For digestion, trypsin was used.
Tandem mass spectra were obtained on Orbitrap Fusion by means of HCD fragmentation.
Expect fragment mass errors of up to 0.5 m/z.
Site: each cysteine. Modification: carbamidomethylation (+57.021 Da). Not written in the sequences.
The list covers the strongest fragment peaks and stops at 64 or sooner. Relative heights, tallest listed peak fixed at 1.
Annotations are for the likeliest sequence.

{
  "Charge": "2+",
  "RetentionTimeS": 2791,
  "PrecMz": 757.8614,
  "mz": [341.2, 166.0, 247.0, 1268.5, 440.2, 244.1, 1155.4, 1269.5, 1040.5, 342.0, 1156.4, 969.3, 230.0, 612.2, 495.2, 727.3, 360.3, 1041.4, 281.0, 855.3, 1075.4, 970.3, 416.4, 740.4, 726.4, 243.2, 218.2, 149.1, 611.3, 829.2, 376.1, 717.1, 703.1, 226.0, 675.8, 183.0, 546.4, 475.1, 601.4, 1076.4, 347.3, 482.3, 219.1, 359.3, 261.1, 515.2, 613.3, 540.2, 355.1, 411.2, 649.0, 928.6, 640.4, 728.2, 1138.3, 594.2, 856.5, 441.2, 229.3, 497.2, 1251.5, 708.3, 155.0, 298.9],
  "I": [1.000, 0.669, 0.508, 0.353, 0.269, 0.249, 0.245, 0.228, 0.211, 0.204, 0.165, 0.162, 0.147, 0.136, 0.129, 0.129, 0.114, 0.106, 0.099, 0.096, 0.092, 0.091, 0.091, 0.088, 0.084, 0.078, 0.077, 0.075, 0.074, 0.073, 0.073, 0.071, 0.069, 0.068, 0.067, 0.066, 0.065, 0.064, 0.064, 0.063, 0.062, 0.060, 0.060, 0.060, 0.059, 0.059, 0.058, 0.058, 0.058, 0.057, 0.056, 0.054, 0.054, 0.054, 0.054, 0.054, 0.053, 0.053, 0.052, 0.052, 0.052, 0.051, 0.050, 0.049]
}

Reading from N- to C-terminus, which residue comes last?
K = lysine.

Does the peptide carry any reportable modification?
Modified: yes (oxidation on M2).

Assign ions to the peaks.
244.1: y2 | 341.2: y3 | 440.2: y4 | 612.2: y6 | 727.3: y7 | 855.3: y8 | 969.3: y9 | 1040.5: y10 | 1155.4: y11 | 1268.5: y12 | 708.3: y13 2+ | 247.0: b2 | 360.3: b3 | 475.1: b4 | 1075.4: b10 | 226.0: y2-H2O | 594.2: y6-H2O | 1138.3: y11-NH3 | 1251.5: y12-NH3 | 230.0: b2-NH3 | 441.2: y4 isotope | 613.3: y6 isotope | 728.2: y7 isotope | 856.5: y8 isotope | 970.3: y9 isotope | 1041.4: y10 isotope | 1076.4: b10 isotope | 1269.5: y12 isotope

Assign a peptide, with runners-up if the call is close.
VM[+15.9949]LDANQDGDVPPK 99%